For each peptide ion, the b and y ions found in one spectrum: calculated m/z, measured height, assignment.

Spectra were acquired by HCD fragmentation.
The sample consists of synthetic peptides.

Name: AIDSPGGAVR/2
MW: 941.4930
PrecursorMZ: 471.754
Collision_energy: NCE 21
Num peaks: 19
175.119 1 y1
185.128 35 b2
274.187 1 y2
278.664 7 y6^2
300.155 15 b3
322.180 3 y7^2
345.224 1 y3
379.693 2 y8^2
387.187 19 b4
402.246 1 y4
436.235 3 y9^2
459.267 5 y5
484.240 1 b5
541.262 1 b6
556.320 53 y6
643.352 25 y7
758.379 100 y8
768.389 1 b9
871.463 1 y9

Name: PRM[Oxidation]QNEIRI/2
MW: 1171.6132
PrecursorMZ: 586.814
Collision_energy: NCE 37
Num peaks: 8
132.102 8 y1
254.161 49 b2
288.203 97 y2
386.674 13 b6^2
401.287 100 y3
521.267 17 b8^2
644.373 14 y5
772.341 23 b6

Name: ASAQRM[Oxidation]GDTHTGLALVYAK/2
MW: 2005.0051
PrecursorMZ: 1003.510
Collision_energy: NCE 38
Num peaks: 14
147.113 30 y1
218.150 38 y2
381.213 57 y3
480.282 22 y4
514.273 6 b5
536.235 8 b10^2
586.759 23 b11^2
593.366 8 y5
615.270 66 b12^2
671.812 61 b13^2
707.331 100 b14^2
763.873 20 b15^2
833.357 40 b8
934.405 9 b9

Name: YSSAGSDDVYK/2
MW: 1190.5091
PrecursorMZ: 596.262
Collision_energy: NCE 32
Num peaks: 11
147.113 36 y1
251.103 38 b2
310.176 14 y2
409.245 7 y3
524.271 13 y4
639.298 8 y5
726.330 9 y6
783.352 66 y7
854.389 42 y8
941.421 100 y9
1028.453 66 y10

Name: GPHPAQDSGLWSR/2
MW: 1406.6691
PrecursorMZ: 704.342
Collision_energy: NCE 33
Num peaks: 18
155.081 12 b2
175.119 13 y1
262.151 2 y2
292.140 66 b3
389.193 4 b4
424.188 2 b9^2
448.230 2 y3
460.230 3 b5
558.775 17 y10^2
588.289 2 b6
627.305 35 y11^2
703.316 4 b7
705.368 21 y6
820.395 7 y7
948.453 10 y8
1019.490 14 y9
1116.543 100 y10
1253.602 8 y11

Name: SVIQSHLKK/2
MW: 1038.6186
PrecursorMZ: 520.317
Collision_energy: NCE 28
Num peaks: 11
147.113 78 y1
187.108 60 b2
275.208 17 y2
300.192 16 b3
427.266 79 y7^2
612.383 33 y5
652.341 14 b6
740.441 58 y6
765.425 11 b7
853.525 100 y7
893.520 23 b8

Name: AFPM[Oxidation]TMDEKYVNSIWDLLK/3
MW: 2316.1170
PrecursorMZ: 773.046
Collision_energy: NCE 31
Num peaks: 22
147.113 37 y1
219.113 44 b2
260.197 27 y2
316.166 7 b3
373.281 36 y3
488.308 22 y4
534.230 2 b9^2
674.387 61 y5
689.890 6 y11^2
754.411 20 y12^2
787.471 27 y6
811.925 12 y13^2
874.503 40 y7
877.445 10 y14^2
927.969 31 y15^2
988.546 78 y8
1001.487 27 y16^2
1050.013 100 y17^2
1087.615 32 y9
1250.678 26 y10
1378.773 5 y11
1507.816 5 y12